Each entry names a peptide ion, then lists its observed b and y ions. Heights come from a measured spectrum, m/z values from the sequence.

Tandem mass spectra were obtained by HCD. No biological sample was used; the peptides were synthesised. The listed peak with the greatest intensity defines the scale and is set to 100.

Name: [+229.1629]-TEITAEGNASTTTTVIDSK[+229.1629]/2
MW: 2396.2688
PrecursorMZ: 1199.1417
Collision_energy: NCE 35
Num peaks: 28
331.218 12 b(1)
376.276 32 y(1)
460.260 50 b(2)
463.308 100 y(2)
573.345 30 b(3)
578.335 29 y(3)
674.392 31 b(4)
691.419 29 y(4)
745.429 27 b(5)
790.487 11 y(5)
874.472 33 b(6)
891.535 10 y(6)
931.493 12 b(7)
1045.536 18 b(8)
1093.630 8 y(8)
1116.573 20 b(9)
1194.678 9 y(9)
1203.605 11 b(10)
1281.710 13 y(10)
1304.653 5 b(11)
1352.747 11 y(11)
1466.790 5 y(12)
1523.811 18 y(13)
1652.854 8 y(14)
1723.891 10 y(15)
1819.949 5 b(16)
1824.939 6 y(16)
1934.976 8 b(17)

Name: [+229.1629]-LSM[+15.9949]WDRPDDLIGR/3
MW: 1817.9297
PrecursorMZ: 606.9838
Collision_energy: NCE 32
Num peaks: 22
175.119 43 y(1)
232.140 14 y(2)
343.254 14 b(1)
345.224 7 y(3)
393.211 21 y(7)++
430.286 14 b(2)
458.309 100 y(4)
471.262 100 y(8)++
517.768 21 b(6)++
566.295 7 b(7)++
573.336 64 y(5)
577.322 21 b(3)
623.808 36 b(8)++
681.321 86 b(9)++
688.362 14 y(6)
737.864 29 b(10)++
738.849 14 y(12)++
763.401 21 b(4)
785.415 86 y(7)
794.406 21 b(11)++
822.916 21 b(12)++
878.428 14 b(5)

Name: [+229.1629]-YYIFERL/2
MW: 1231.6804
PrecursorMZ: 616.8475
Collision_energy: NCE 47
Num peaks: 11
132.102 4 y(1)
288.203 22 y(2)
393.234 94 b(1)
417.246 4 y(3)
556.297 100 b(2)
564.314 15 y(4)
669.381 46 b(3)
677.398 3 y(5)
816.449 8 b(4)
840.461 3 y(6)
945.492 6 b(5)

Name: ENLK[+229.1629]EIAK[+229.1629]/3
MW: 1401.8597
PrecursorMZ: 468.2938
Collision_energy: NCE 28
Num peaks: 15
224.160 2 y(2)++
244.093 10 b(2)
280.702 1 y(3)++
357.177 2 b(3)
357.721 6 b(4)++
376.276 19 y(1)
422.242 10 b(5)++
447.313 100 y(2)
478.784 2 b(6)++
523.852 20 y(5)++
560.397 16 y(3)
580.394 9 y(6)++
689.440 10 y(4)
714.435 2 b(4)
843.477 4 b(5)

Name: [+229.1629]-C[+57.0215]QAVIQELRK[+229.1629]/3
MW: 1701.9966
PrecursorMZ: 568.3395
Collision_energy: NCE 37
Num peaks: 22
323.234 78 y(3)++
376.276 53 y(1)
387.755 3 y(4)++
390.201 28 b(1)
451.785 5 y(5)++
508.327 3 y(6)++
518.259 35 b(2)
557.861 3 y(7)++
589.297 75 b(3)
593.379 17 y(8)++
645.461 8 y(3)
657.409 27 y(9)++
664.371 8 b(9)++
688.365 100 b(4)
801.449 30 b(5)
902.562 12 y(5)
929.508 15 b(6)
1015.646 18 y(6)
1058.550 20 b(7)
1114.715 7 y(7)
1185.752 7 y(8)
1313.810 5 y(9)